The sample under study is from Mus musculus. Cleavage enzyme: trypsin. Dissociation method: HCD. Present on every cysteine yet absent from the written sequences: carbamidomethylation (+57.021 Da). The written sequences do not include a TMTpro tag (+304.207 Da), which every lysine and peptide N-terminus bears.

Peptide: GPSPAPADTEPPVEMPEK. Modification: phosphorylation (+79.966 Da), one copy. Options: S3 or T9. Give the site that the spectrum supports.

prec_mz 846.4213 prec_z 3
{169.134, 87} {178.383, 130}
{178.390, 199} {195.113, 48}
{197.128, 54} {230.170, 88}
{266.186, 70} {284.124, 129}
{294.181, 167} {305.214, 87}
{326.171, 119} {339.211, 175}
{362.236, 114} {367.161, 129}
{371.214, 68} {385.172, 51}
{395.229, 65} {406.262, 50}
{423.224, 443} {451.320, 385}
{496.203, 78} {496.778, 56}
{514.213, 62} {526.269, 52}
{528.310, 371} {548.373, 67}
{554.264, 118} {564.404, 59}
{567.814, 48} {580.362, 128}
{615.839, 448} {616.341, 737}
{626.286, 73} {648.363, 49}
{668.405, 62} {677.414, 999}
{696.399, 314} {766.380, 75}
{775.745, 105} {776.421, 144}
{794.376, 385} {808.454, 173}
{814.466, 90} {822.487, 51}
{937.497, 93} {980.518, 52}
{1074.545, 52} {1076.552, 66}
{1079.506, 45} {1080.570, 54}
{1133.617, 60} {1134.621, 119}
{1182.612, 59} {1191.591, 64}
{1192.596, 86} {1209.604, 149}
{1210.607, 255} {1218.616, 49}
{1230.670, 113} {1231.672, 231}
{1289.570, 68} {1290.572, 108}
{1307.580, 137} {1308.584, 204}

Checked against b3 at 626.286 and b5 at 794.376: S3 fits, no fit for T9. The modification lies on S3, hence GPS(+79.97)PAPADTEPPVEMPEK.

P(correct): 99%
What each peak is: internal PV-CO = 169.13 | internal PP = 195.11 | internal PV = 197.13 | internal PAD = 284.12 | internal PPV = 294.18 | cleaved tag = 305.21 | internal PVE = 326.17 | y3(2+) = 339.21 | b1 = 362.24 | internal PADT = 385.17 | internal EPPV = 423.22 | y1 = 451.32 | internal PADTE = 514.21 | b3-H3PO4 = 528.31 | internal PPVEM = 554.26 | y2 = 580.36 | y8(2+) = 615.84 | b3 = 626.29 | y3 = 677.41 | b5-H3PO4 = 696.40 | a5 = 766.38 | b5 = 794.38 | y4 = 808.45 | y5 = 937.50 | y17-H2O(2+) = 1079.51 | b9-H3PO4 = 1080.57 | y7 = 1133.62 | b10-H3PO4 = 1209.60 | y8 = 1230.67 | b10-H2O = 1289.57 | b10-H2O 13C = 1290.57 | b10 = 1307.58 | b10 13C = 1308.58